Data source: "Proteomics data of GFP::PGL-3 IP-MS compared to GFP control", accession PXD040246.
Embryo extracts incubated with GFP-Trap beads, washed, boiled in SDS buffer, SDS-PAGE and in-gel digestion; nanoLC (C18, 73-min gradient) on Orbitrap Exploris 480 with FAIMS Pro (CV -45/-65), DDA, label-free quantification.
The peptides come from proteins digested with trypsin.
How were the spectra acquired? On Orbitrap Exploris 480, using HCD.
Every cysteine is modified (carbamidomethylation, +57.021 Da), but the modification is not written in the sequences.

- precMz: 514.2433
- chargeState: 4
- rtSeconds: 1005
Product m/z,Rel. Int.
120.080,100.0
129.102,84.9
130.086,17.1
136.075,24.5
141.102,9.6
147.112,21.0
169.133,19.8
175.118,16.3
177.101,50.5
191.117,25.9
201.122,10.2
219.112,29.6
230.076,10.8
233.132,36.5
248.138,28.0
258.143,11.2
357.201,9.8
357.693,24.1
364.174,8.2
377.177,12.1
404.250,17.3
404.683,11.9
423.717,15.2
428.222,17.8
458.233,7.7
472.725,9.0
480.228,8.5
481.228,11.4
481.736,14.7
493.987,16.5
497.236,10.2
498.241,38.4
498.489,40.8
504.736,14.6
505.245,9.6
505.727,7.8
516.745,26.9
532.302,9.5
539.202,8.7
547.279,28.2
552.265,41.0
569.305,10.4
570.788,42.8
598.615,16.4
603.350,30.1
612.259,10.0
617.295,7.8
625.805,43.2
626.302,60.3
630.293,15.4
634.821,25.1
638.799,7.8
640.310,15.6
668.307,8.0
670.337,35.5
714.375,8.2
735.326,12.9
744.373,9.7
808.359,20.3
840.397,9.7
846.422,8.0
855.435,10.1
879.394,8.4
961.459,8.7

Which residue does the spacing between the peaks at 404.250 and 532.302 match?
A residue mass of 128.059, that of glutamine (Q), matches the observed gap of 128.052.

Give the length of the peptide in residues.
A total of 18 residues.

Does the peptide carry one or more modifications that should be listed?
Yes, the following: oxidation on M1.

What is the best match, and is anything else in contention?
M(+15.99)INDADKFAADDQAQKEK
Chance of being right: 99%

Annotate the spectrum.
120.080 -> immonium F | 129.102 -> y1-H2O | 626.302 -> y11^2 13C | 625.805 -> y11^2 | 552.265 -> y10^2 | 498.489 -> precursor-CH4SO^4 13C | 498.241 -> precursor-CH4SO^4 | 233.132 -> a2 | 603.350 -> y5 | 516.745 -> y9^2 | 357.693 -> y6-NH3^2 | 147.112 -> y1 | 404.250 -> y3 | 130.086 -> y1-NH3 | 598.615 -> y16^3 | 423.717 -> y7^2 | 481.228 -> y8^2 | 258.143 -> y2-H2O | 497.236 -> b5-CH4SO | 612.259 -> b6-CH4SO | 357.201 -> y6-H2O^2 | 840.397 -> y15^2 | 532.302 -> y4 | 472.725 -> y8-NH3^2 | 961.459 -> y8 | 714.375 -> y6-NH3 | 846.422 -> y7 | 617.295 -> y11-NH3^2

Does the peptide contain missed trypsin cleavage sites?
2, after K7 and K16.

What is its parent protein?
Endoplasmic reticulum chaperone BiP homolog (hsp-4, P20163), residues 543 to 560.

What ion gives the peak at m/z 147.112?
Ion: y1. m/z: 147.112. Corresponds to the last residue (K), charge 1+.

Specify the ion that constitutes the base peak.
m/z 120.080 is due to immonium F, that is, the immonium ion of phenylalanine.